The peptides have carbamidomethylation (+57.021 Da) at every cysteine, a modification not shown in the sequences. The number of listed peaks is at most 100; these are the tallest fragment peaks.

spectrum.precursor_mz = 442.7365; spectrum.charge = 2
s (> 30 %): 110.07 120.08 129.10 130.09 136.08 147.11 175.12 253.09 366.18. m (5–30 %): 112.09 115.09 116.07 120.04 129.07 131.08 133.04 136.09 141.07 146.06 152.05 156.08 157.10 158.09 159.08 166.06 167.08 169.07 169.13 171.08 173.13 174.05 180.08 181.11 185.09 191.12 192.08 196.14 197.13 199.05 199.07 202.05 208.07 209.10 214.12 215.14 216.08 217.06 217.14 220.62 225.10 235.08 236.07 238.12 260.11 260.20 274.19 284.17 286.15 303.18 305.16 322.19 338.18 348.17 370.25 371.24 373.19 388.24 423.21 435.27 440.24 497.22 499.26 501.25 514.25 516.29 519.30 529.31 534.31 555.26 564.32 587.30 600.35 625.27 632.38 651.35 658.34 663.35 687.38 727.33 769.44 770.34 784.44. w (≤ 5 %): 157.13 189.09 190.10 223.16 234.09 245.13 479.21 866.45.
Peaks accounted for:
147.11 y1 +K
260.20 y2 +L
519.30 y4 +MQ
632.38 y5 +L
769.44 y6 +H
253.09 b2 +DH
366.18 b3 +L
497.22 b4 +M
625.27 b5 +Q
129.10 y1-H2O
130.09 y1-NH3
370.25 y3-H2O
235.08 b2-H2O
348.17 b3-H2O
479.21 b4-H2O
225.10 a2
338.18 a3
373.19 internal LMQ
110.07 immonium H
Proposed peptide: DHLMQLK
Confidence: high, 99%
Molecular formula: C38H65N11O11S
Matched intensity: 36%
Protein: Probable ATP-dependent RNA helicase spindle-E (LOC118275626, A0A9R0DEC3)
Residues the ladder does not order: none

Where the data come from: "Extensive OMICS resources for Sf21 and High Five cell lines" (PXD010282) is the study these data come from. The study covers Spodoptera frugiperda and Trichoplusia ni. Conditions of this sample: strain: Sf21; material: cells; extract: tryptic peptides, high pH reversed-phase prefractionated; method: MaxQuant Andromeda peak list, HCD FTMS. Digested with trypsin. These are deconvoluted peaks, so an ion of higher charge, the precursor included, can appear at its 1+ m/z.